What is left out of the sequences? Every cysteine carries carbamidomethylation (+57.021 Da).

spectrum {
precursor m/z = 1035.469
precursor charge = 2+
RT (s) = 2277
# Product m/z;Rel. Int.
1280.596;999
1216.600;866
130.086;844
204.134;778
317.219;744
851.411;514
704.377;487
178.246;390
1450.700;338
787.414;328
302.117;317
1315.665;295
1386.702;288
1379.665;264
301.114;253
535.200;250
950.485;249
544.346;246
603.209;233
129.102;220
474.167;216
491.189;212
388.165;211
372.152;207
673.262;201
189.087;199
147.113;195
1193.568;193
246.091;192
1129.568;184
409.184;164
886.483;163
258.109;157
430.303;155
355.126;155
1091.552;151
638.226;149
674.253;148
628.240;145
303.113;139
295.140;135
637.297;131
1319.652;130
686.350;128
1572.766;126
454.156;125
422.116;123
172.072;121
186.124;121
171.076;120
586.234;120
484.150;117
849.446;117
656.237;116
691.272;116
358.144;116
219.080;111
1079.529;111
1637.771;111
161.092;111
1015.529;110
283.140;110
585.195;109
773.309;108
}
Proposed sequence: TSMNGEAVSNEVM[Oxidation]CNILGK
Probability: 0.99
Chemical formula: C82H140N24O32S3 | Calculated monoisotopic mass: 2068.9228 Da | Matched intensity: 81% | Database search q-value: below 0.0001 | Residues whose order the peaks leave open: T1-S2, M3-G5
Assignments: y1-H2O = 129.102, y1-NH3 = 130.086, y1 = 147.113, a2 = 161.092, b2-H2O = 171.076, internal NG = 172.072, y2-H2O = 186.124, b2 = 189.087, y2 = 204.134, internal SM = 219.080, internal MN = 246.091, internal GEA = 258.109, internal NGE = 301.114, b3-H2O = 302.117, internal MNG = 303.113, y3 = 317.219, internal NGEA = 372.152, internal CNI = 388.165, internal M[Oxidation]CN = 422.116, y4 = 430.303, b5-NH3 = 474.167, b5 = 491.189, internal M[Oxidation]CNI = 535.200, y5 = 544.346, b6-NH3 = 603.209, b7-H2O = 673.262, b7 = 691.272, y6 = 704.377, b8-NH3 = 773.309, y7-CH4SO = 787.414, y7 = 851.411, y8-CH4SO = 886.483, y8 = 950.485, y9-CH4SO = 1015.529, y9 = 1079.529, y10-CH4SO = 1129.568, y10 = 1193.568, y11-CH4SO = 1216.600, y11 = 1280.596, y12-CH4SO = 1315.665, y12 = 1379.665, y13-CH4SO = 1386.702, y13 = 1450.700, y15-CH4SO = 1572.766

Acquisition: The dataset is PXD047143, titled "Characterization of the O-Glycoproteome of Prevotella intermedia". The material is from Prevotella intermedia ATCC 25611 = DSM 20706. Recorded for this sample: strain: ATCC 25611. Enzyme: trypsin. The peptides were measured on Orbitrap Fusion Lumos.